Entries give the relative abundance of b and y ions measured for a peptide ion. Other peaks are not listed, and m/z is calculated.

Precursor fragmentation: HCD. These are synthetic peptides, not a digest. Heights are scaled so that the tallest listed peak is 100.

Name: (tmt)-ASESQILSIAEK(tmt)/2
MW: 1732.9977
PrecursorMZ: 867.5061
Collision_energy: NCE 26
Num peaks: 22
301.207 34 b1
376.276 100 y1
388.239 16 b2
505.318 43 y2
517.282 49 b3
576.355 90 y3
604.314 19 b4
689.440 26 y4
732.373 46 b5
776.472 81 y5
845.457 73 b6
889.556 69 y6
958.541 65 b7
1002.640 24 y7
1045.573 35 b8
1130.698 20 y8
1158.657 22 b9
1217.730 37 y9
1229.694 27 b10
1346.773 10 y10
1358.736 40 b11
1433.805 27 y11

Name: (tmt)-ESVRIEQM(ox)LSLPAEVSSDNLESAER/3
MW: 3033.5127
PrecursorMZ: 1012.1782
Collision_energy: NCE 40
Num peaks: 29
175.119 63 y1
304.162 8 y2
351.211 21 b4 2+
359.213 15 b1
375.199 12 y3
446.245 10 b2
462.231 58 y4
472.274 30 b6 2+
536.303 30 b7 2+
545.313 14 b3
591.273 18 y5
609.821 22 b8 2+
666.363 15 b9 2+
704.357 17 y6
709.879 34 b10 2+
766.421 17 b11 2+
818.400 100 y7
914.987 7 b14 2+
933.427 14 y8
943.541 13 b6
1020.459 32 y9
1071.600 6 b7
1107.491 88 y10
1206.560 48 y11
1335.602 22 y12
1406.639 26 y13
1418.751 5 b10
1503.692 69 y14
1703.808 4 y16

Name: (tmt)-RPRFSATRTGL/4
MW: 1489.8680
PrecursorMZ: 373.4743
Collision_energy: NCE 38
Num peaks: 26
132.102 80 y1
189.123 50 y2
193.639 64 b1 2+
213.813 36 b3 3+
242.166 5 b2 2+
262.836 20 b4 3+
290.171 24 y3
291.847 35 b5 3+
315.526 14 b6 3+
320.216 18 b3 2+
349.208 30 b7 3+
393.750 9 b4 2+
401.242 18 b8 3+
434.925 6 b9 3+
437.266 18 b5 2+
446.272 50 y4
453.932 12 b10 3+
472.785 32 b6 2+
483.324 14 b2
523.309 67 b7 2+
547.320 100 y5
553.309 59 y10 2+
618.357 45 y6
705.389 38 y7
852.457 17 y8
1045.610 6 b7

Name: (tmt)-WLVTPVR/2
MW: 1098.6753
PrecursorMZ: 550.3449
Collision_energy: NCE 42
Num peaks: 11
175.119 100 y1
274.187 2 y2
371.240 22 y3
416.250 54 b1
472.288 11 y4
529.334 69 b2
571.356 16 y5
628.402 57 b3
684.440 33 y6
729.450 51 b4
826.502 4 b5

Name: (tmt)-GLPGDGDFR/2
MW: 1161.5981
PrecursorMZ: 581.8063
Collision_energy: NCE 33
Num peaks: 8
175.119 6 y1
287.192 5 b1
322.187 100 y2
400.276 18 b2
494.236 10 y4
669.377 8 b5
763.337 3 y7
841.425 20 b7

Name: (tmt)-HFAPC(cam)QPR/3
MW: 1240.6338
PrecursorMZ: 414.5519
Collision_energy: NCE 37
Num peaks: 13
175.119 19 y1
184.118 9 b1 2+
257.652 6 b2 2+
272.172 13 y2
293.171 1 b3 2+
329.160 8 y5 2+
367.229 100 b1
400.230 7 y3
514.298 20 b2
560.261 28 y4
585.335 7 b3
657.314 44 y5
728.351 2 y6

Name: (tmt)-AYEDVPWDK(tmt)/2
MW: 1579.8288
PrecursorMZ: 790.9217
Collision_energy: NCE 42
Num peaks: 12
301.207 68 b1
376.276 85 y1
464.271 18 b2
491.303 17 y2
593.313 14 b3
677.382 6 y3
708.340 100 b4
774.435 34 y4
807.409 11 b5
873.503 5 y5
904.461 2 b6
988.530 1 y6